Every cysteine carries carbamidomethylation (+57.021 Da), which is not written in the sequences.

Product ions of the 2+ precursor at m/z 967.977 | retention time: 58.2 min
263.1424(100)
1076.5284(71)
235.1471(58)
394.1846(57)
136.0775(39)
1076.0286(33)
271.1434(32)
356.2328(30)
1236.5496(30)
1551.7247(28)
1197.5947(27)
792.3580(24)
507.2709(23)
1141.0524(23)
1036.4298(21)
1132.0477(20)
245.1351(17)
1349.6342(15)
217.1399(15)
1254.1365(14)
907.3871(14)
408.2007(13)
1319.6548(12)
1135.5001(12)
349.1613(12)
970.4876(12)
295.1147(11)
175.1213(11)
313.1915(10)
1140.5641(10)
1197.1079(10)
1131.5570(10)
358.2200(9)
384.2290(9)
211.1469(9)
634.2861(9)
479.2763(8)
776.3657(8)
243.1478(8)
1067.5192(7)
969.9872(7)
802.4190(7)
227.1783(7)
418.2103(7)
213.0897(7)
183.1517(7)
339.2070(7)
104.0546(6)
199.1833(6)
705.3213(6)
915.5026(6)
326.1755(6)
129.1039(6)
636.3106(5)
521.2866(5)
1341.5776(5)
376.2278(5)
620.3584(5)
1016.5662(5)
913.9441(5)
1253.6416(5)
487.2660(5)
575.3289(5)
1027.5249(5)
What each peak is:
104.05	immonium M
129.10	y_1-H2O
136.08	immonium Y
243.15	a_4
271.14	b_4
356.23	a_5
384.23	b_5
776.37	y_13 2+
1341.58	y_11
1551.72	y_13
Candidate: AAAGIPLTTEFMSDYYGK
Probability: 60%
Neutral mass: 1933.939 Da
Looks chimeric with: VYMLIEPDLSFNKITVEDSASENER (3+), giving y_1 175.12, b_2 263.14, b_3 394.18, y_3 418.21, b_4 507.27, b_5 620.36, y_5 634.29, y_6 705.32, y_7 792.36, y_8 907.39, y_9 1036.43, y_10 1135.50, y_11 1236.55, y_12 1349.63

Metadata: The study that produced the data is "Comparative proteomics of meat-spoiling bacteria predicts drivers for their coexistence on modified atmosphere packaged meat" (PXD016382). Recorded for this sample: material: bacterial cells; medium: meat simulation medium; time: exponential growth phase. Enzyme used for proteolysis: trypsin. Data were collected with HCD fragmentation on Q Exactive HF-X.